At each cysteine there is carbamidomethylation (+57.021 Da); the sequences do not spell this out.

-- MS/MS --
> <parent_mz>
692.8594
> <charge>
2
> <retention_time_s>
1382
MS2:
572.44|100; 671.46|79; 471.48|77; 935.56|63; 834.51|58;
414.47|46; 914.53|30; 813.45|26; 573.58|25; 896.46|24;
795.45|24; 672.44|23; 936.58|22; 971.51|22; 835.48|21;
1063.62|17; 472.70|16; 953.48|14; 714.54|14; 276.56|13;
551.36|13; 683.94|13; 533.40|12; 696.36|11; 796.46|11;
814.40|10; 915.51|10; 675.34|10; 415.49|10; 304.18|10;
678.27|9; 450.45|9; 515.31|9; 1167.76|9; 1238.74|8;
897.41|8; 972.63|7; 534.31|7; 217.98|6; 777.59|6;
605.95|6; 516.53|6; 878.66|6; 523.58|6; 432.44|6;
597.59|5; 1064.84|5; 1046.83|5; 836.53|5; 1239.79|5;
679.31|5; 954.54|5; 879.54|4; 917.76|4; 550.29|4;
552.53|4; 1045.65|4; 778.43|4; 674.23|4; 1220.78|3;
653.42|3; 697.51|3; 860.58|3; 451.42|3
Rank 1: SSFQTYVTGPVAK (very strong)
Modified residues: none | Monoisotopic mass: 1383.7034 Da | Precursor error: +0.6 ppm | Explained intensity: 81% | Bond coverage: 10 of 12 | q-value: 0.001 | Order taken from the database: P10-V11
Fragment annotation: 304.18 b_3-H2O | 414.47 y_4 | 415.49 y_4+i | 450.45 b_4 | 451.42 b_4+i | 471.48 y_5 | 533.40 b_5-H2O | 551.36 b_5 | 552.53 b_5+i | 572.44 y_6 | 573.58 y_6+i | 605.95 y_11²⁺ | 653.42 y_7-H2O | 671.46 y_7 | 672.44 y_7+i | 683.94 parent-H2O²⁺ | 696.36 b_6-H2O | 795.45 b_7-H2O | 813.45 b_7 | 814.40 b_7+i | 834.51 y_8 | 835.48 y_8+i | 896.46 b_8-H2O | 914.53 b_8 | 915.51 b_8+i | 935.56 y_9 | 936.58 y_9+i | 953.48 b_9-H2O | 971.51 b_9 | 972.63 b_9+i | 1045.65 y_10-H2O | 1063.62 y_10 | 1167.76 b_11 | 1220.78 b_12-H2O | 1238.74 b_12 | 1239.79 b_12+i

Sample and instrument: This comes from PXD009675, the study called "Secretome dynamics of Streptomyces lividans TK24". The sample comes from Streptomyces lividans TK24. Experimental condition: strain: TK24; material: culture supernatant (secretome); medium: minimal medium; time: late-log exponential phase; method: in-solution digestion. Enzyme used for proteolysis: trypsin. Method used for fragmentation: CID. MS2 resolution: low (0.5 m/z tolerance).